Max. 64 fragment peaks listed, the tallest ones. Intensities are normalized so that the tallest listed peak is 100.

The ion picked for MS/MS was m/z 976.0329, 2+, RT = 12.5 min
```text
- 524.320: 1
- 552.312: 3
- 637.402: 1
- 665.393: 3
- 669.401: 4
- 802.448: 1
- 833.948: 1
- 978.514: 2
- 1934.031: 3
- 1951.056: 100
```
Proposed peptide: LGGGPAVIHGTANHPNLVAR
Certainty: 0.90
Mass error: -1.8 ppm
Intensity explained: 95%
Organism: Akkermansia muciniphila
Order not shown by the fragments: L1-G4, P5-V7, G10-H14, P15-R20
Peak identities: 552.312 is b_7; 637.402 is a_8; 665.393 is b_8; 669.401 is y_6; 802.448 is b_9; 833.948 is y_16^2; 1951.056 is p

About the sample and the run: Organism: Akkermansia muciniphila ATCC BAA-835. Conditions of this sample: strain: ATCC BAA-835; treatment: monoculture; medium: BHI base medium; material: cell pellet; time: 24 h. Protein digestion was performed with trypsin. For these measurements the instrument was timsTOF Pro.